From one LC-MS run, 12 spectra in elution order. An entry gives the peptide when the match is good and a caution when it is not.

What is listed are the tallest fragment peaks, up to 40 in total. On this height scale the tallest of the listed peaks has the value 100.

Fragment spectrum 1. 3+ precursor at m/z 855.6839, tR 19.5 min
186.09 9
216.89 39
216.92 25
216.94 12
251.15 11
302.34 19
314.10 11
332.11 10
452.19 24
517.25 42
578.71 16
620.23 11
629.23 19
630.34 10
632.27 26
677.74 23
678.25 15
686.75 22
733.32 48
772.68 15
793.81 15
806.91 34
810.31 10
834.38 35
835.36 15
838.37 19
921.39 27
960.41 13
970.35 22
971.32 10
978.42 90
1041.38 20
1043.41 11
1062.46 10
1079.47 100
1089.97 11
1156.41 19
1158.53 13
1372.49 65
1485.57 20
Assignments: y4+ = 517.25, y5+ +D = 632.27, y6+ +T = 733.32, y7+ +T = 834.38, y8+ +S = 921.39, y9+ +G = 978.42, y10+ +T = 1079.47, b2+ +NA = 186.09, b4+ +EH = 452.19, b7+ +PC[Carbamidomethyl]T = 810.31, b8+ +C[Carbamidomethyl] = 970.35, b9+ +A = 1041.38, b10+ +D = 1156.41, b10++ = 578.71, b11++ +T = 629.23, b12+ +D = 1372.49, b12++ = 686.75, b13+ +I = 1485.57, b14++ +T = 793.81, y9-H2O+ = 960.41, y10-NH3+ = 1062.46, b11-H2O++ = 620.23, b12-H2O++ = 677.74, int(DTD-H2O) = 314.10, int(DTD) = 332.11
Peptide: NAEHPC[Carbamidomethyl]TC[Carbamidomethyl]ADTDITGSTTDNNNR selected as M+1 - 0.60 / NAEHPC[Carbamidomethyl]TC[Carbamidomethyl]ADTDITGSTTN[Deamidated]NNNR selected as M+1 - 0.25
Observed mass: 2564.030 Da (M+1 peak)

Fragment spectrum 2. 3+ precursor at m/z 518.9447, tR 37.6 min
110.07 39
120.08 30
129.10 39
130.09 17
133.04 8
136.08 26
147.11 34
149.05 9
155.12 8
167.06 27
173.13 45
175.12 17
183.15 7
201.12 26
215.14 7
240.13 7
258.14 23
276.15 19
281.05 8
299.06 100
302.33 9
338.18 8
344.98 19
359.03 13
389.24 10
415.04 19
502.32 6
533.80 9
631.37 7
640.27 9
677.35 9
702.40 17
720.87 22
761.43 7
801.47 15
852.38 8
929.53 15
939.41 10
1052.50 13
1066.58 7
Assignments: y1+ +K = 147.11, y2+ +E = 276.15, y3+ +L = 389.24, y4+ +L = 502.32, y5+ +E = 631.37, y6+ +A = 702.40, y7+ +V = 801.47, y8+ +Q = 929.53, y9+ +H = 1066.58, y9++ = 533.80, y12++ +DAT = 677.35, y13++ +S = 720.87, b2+ +LS = 201.12, b10+ = 1052.50, y1-H2O+ = 129.10, y1-NH3+ = 130.09, y2-H2O+ = 258.14, a2+ = 173.13, H immonium = 110.07
Peptide: LSDATHQVAELLEK selected as M+1 - 0.99
Modified residues: none
Calculated mass: 1552.8097 Da
Explained intensity: 51%
Observed mass: 1553.812 Da (M+1 peak)

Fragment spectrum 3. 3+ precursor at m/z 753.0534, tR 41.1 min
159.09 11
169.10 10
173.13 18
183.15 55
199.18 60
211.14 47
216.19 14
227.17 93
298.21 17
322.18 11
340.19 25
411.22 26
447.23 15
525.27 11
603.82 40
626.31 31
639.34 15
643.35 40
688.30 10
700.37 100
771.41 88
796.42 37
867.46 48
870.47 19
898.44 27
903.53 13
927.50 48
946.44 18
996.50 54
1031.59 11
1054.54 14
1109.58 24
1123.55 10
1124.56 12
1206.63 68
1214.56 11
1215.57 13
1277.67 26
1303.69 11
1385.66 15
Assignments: y4+ = 447.23, y6+ +PV = 643.35, y6++ = 322.18, y7+ +G = 700.37, y8+ +A = 771.41, y9+ +V = 870.47, y10+ +G = 927.50, b5+ = 688.30, b7+ +PI = 898.44, b9+ +VG = 1054.54, b10+ +C[Carbamidomethyl] = 1214.56, W immonium = 159.09
Peptide: WDRETPIVGC[Carbamidomethyl]LGVAGPVTNGR selected as M+3 - 0.99
Modified residues: carbamidomethylation on C10
Calculated mass: 2253.1324 Da
Explained intensity: 32%
Observed mass: 2256.138 Da (M+3 peak)

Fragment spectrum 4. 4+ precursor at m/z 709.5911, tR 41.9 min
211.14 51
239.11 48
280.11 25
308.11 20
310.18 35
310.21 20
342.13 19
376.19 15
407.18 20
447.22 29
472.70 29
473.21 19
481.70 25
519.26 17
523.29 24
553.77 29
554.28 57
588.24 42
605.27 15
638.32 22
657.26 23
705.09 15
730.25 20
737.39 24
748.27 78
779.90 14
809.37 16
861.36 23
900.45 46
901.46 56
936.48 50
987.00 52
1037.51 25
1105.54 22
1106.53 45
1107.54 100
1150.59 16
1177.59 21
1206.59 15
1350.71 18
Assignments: y2+ +YK = 310.18, y4+ +NV = 523.29, y5+ +D = 638.32, y6+ +V = 737.39, y7+ +Y = 900.45, y8+ +H = 1037.51, y8++ = 519.26, y9+ +L = 1150.59, y11+ +SI = 1350.71, y13++ +HA = 779.90, y17++ = 936.48, y18++ +T = 987.00, b2+ +HT = 239.11, b4+ +SF = 473.21, b5+ +D = 588.24, b6+ +C[Carbamidomethyl] = 748.27, b7+ +I = 861.36, b8++ +T = 481.70, b6-H2O+ = 730.25, b8-H2O++ = 472.70, y7+ isotope = 901.46
Peptide: HTSFDC[Carbamidomethyl]ITAGGQHASILHYVDNVYK selected as M+2 - 0.99
Modified residues: carbamidomethylation on C6
Calculated mass: 2832.3290 Da
Explained intensity: 55%
Species: Giardia duodenalis
Observed mass: 2834.335 Da (M+2 peak)

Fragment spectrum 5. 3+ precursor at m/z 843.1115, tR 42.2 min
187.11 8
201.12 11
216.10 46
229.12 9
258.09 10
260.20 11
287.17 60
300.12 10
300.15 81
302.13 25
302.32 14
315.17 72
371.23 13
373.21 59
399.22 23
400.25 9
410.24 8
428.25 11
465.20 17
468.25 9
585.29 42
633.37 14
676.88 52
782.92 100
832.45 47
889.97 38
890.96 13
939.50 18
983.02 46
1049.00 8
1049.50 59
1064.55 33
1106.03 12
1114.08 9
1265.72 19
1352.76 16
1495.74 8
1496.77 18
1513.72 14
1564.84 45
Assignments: y2+ +LK = 260.20, y11+ = 1265.72, y11++ = 633.37, y12+ +S = 1352.76, y12++ = 676.88, y14+ +PD = 1564.84, y14++ = 782.92, y15++ +V = 832.45, y16++ +D = 889.97, y17++ +V = 939.50, y18++ +S = 983.02, y19++ +Y = 1064.55, y20++ +V = 1114.08, b3+ +GIE = 300.15, b4+ +V = 399.22, y3-NH3+ = 371.23, int(SV) = 187.11, int(SI) = 201.12, int(EV) = 229.12, int(PDS) = 300.12, int(SVD) = 302.13, int(YSVD) = 465.20
Peptide: GIEVYSVDVPDSPPTRPSIEQLK selected as M+1 - 0.90
Modified residues: none
Calculated mass: 2525.3013 Da
Explained intensity: 58%
Observed mass: 2526.313 Da (M+1 peak)

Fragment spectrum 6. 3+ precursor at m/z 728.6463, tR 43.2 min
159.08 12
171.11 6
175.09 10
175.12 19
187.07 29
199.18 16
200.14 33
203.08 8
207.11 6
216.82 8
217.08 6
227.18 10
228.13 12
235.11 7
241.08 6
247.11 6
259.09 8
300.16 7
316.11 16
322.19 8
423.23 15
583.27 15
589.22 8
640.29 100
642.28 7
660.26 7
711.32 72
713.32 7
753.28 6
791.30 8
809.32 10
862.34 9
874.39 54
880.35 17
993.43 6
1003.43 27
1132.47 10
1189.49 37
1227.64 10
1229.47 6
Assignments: y1+ +R = 175.12, y2+ +F = 322.19, y3+ +T = 423.23, y4+ +C[Carbamidomethyl] = 583.27, y5+ +G = 640.29, y6+ +A = 711.32, y7+ +Y = 874.39, y8+ +E = 1003.43, y9+ +E = 1132.47, y10+ +G = 1189.49, b2+ +MA = 203.08, b9+ = 880.35, b10+ +L = 993.43, b8-H2O+ = 791.30, b9-H2O+ = 862.34, a2+ = 175.09, int(AS) = 159.08, int(LG) = 171.11, int(GE) = 187.07, int(YA-CO) = 207.11, int(SE) = 217.08, int(YA) = 235.11, int(EE-H2O) = 241.08, int(EE) = 259.09, int(LGE) = 300.16, int(GEE) = 316.11
Peptide: MASEFDGAALGEEYAGC[Carbamidomethyl]TFR selected as M+2 - 0.99
Modified residues: carbamidomethylation on C17
Calculated mass: 2180.9143 Da
Explained intensity: 78%
Species: Giardia duodenalis
Observed mass: 2182.917 Da (M+2 peak)

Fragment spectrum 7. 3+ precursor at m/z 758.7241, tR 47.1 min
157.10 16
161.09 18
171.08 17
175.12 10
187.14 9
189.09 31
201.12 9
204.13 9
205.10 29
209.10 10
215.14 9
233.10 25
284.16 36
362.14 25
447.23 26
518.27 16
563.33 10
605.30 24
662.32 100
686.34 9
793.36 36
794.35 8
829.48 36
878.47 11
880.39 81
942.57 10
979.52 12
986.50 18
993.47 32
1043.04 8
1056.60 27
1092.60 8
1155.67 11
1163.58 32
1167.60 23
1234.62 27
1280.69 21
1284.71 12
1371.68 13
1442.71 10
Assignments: y1+ +R = 175.12, y4+ +GNT = 447.23, y5+ +A = 518.27, y6+ +S = 605.30, y7+ +G = 662.32, y8+ +M = 793.36, y9+ +S = 880.39, y10+ +I = 993.47, y12+ +GI = 1163.58, y13+ +A = 1234.62, y14+ +H = 1371.68, y14++ = 686.34, y15+ +A = 1442.71, y20++ = 986.50, y21++ +L = 1043.04, b2+ +ST = 189.09, b12+ = 1167.60, b13+ +I = 1280.69, b2-H2O+ = 171.08, b3-H2O+ = 284.16, a2+ = 161.09, int(TL-CO) = 187.14, int(SL) = 201.12, int(AH) = 209.10, int(TL) = 215.14
Peptide: STLTDSLIAHAGIISMGSAGNTR selected as M+1 - 0.99
Modified residues: none
Calculated mass: 2272.1481 Da
Explained intensity: 71%
Species: Giardia duodenalis
Observed mass: 2273.150 Da (M+1 peak)

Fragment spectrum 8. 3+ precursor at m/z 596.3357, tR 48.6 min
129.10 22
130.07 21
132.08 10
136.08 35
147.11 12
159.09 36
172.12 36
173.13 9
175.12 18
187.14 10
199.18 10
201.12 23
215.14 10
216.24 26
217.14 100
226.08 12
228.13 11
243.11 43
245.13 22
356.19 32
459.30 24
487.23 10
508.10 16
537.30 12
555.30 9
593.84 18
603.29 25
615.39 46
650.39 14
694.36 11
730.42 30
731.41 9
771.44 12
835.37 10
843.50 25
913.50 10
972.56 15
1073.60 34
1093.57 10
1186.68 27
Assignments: y1+ +K = 147.11, y4+ +GVR = 459.30, y6+ +GV = 615.39, y7+ +D = 730.42, y8+ +L = 843.50, y9+ +E = 972.56, y10+ +T = 1073.60, y10++ = 537.30, y11+ +L = 1186.68, y11++ = 593.84, y12++ +I = 650.39, y14++ +NQ = 771.44, b2+ +ML = 245.13, b4+ +NQ = 487.23, y1-H2O+ = 129.10, a2+ = 217.14, int(LT-CO) = 187.14, int(LT) = 215.14, int(LN) = 228.13, int(NQ) = 243.11, int(LNQ) = 356.19
Peptide: MLNQILTELDGVGVRK selected as M+1 - 0.99
Modified residues: none
Calculated mass: 1784.9819 Da
Explained intensity: 61%
Observed mass: 1785.985 Da (M+1 peak)

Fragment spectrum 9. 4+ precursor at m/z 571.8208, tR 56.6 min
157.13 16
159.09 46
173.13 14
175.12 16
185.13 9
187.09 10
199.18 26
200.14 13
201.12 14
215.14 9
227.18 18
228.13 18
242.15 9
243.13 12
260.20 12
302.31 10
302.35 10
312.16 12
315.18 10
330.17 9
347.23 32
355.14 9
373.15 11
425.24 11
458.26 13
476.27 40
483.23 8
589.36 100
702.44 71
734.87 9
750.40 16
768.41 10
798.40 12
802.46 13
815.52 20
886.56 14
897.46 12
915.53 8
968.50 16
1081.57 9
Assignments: y2+ +LK = 260.20, y3+ +S = 347.23, y4+ +E = 476.27, y5+ +L = 589.36, y6+ +L = 702.44, y7+ +L = 815.52, y8+ +A = 886.56, b3+ +EGW = 373.15, b7+ = 768.41, b14++ = 734.87, y4-H2O+ = 458.26, b3-H2O+ = 355.14, b4-H2O+ = 483.23, b7-H2O+ = 750.40, int(AL-CO) = 157.13, int(IS-CO) = 173.13, int(AL) = 185.13, int(LL-CO) = 199.18, int(IS) = 201.12, int(LE-CO) = 215.14, int(LL) = 227.18, int(AVA) = 242.15, int(LE) = 243.13, int(LES-H2O) = 312.16, int(WK) = 315.18, int(LES) = 330.17, W immonium = 159.09
Peptide: EGWKPGISKDEAVALLLESLK selected as M+1 - 0.90
Modified residues: none
Calculated mass: 2282.2522 Da
Explained intensity: 78%
Observed mass: 2283.254 Da (M+1 peak)

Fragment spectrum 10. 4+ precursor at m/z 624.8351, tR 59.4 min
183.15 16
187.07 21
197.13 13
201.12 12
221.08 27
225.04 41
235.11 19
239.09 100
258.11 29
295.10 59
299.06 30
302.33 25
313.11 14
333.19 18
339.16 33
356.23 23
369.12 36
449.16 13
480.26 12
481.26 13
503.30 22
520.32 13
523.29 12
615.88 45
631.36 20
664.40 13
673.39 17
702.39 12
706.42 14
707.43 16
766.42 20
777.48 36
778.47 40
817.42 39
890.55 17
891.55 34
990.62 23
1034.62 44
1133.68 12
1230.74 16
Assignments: y5+ = 664.40, y6+ +I = 777.48, y9+ +GSI = 1034.62, y10+ +V = 1133.68, y11+ +P = 1230.74, y11++ = 615.88, y12++ +D = 673.39, y14++ +GE = 766.42, b3+ +KQV = 356.23, b4+ +F = 503.30, b5+ +Q = 631.36, b6+ +A = 702.39, b7+ +D = 817.42, int(DFGE) = 449.16, y6+ isotope = 778.47
Peptide: KQVFQADFGEDPVGSIIEFLKK selected as M+1 - 0.99
Modified residues: none
Calculated mass: 2494.3108 Da
Explained intensity: 37%
Observed mass: 2495.311 Da (M+1 peak)

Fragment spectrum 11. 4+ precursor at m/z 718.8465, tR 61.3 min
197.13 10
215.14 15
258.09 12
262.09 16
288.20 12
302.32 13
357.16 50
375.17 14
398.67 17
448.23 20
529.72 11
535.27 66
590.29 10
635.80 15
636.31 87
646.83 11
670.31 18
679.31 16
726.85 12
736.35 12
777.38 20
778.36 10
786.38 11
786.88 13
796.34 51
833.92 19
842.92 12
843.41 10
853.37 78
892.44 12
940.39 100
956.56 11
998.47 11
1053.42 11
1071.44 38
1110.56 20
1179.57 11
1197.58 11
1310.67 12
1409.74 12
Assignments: y2+ +LR = 288.20, y3+ +C[Carbamidomethyl] = 448.23, y4+ +S = 535.27, y5+ +T = 636.31, y6+ +C[Carbamidomethyl] = 796.34, y6++ = 398.67, y7+ +G = 853.37, y8+ +S = 940.39, b2+ +LT = 215.14, b3+ +C[Carbamidomethyl] = 375.17, b14++ = 786.38, b15++ +L = 842.92, b2-H2O+ = 197.13, b3-H2O+ = 357.16, b14-H2O++ = 777.38, b15-H2O++ = 833.92, int(C[Carbamidomethyl]P) = 258.09, int(TC[Carbamidomethyl]) = 262.09, b14++ isotope = 786.88
Peptide: LTC[Carbamidomethyl]PTYGDLNHLVSLVM[Oxidation]SGC[Carbamidomethyl]TSC[Carbamidomethyl]LR selected as M+2 - 0.85
Modified residues: carbamidomethylation on C3, oxidation on M17, carbamidomethylation on C20 and carbamidomethylation on C23
Calculated mass: 2869.3231 Da
Explained intensity: 68%
Species: Giardia duodenalis
Observed mass: 2871.357 Da (M+2 peak)

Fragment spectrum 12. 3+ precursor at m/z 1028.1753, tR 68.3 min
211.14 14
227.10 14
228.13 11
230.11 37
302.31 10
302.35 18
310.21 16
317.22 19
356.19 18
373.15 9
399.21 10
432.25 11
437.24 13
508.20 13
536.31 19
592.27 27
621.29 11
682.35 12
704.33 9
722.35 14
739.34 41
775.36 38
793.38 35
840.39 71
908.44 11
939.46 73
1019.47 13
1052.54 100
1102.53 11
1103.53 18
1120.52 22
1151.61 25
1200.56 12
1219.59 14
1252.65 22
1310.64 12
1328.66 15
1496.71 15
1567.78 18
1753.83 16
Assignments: y3+ +GIK = 317.22, y4+ +D = 432.25, y5+ +C[Carbamidomethyl] = 592.27, y6+ +F = 739.34, y7+ +T = 840.39, y8+ +V = 939.46, y9+ +I = 1052.54, y10+ +V = 1151.61, y11+ +T = 1252.65, y14+ +ADE = 1567.78, y15+ +W = 1753.83, b2+ +TQ = 230.11, b4+ +YD = 508.20, b5+ +L = 621.29, b7+ +TA = 793.38, b9+ +PE = 1019.47, b12+ +PLV = 1328.66, y12-H2O++ = 682.35, b6-H2O+ = 704.33, b7-H2O+ = 775.36, b12-H2O+ = 1310.64, int(PL) = 211.14, int(PE) = 227.10, int(PLV) = 310.21, int(WAD) = 373.15, int(PEPL) = 437.24, int(PEPLV) = 536.31
Peptide: TQYDLTAPEPLVWADETVIVTFC[Carbamidomethyl]DGIK selected as M+1 - 0.99
Modified residues: carbamidomethylation on C23
Calculated mass: 3080.5053 Da
Explained intensity: 79%
Observed mass: 3081.504 Da (M+1 peak)

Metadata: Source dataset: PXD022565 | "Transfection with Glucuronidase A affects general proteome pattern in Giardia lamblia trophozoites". Sample organism: Giardia duodenalis assemblage B. Proteins were cut into peptides with trypsin. Measured on Q Exactive HF (HCD).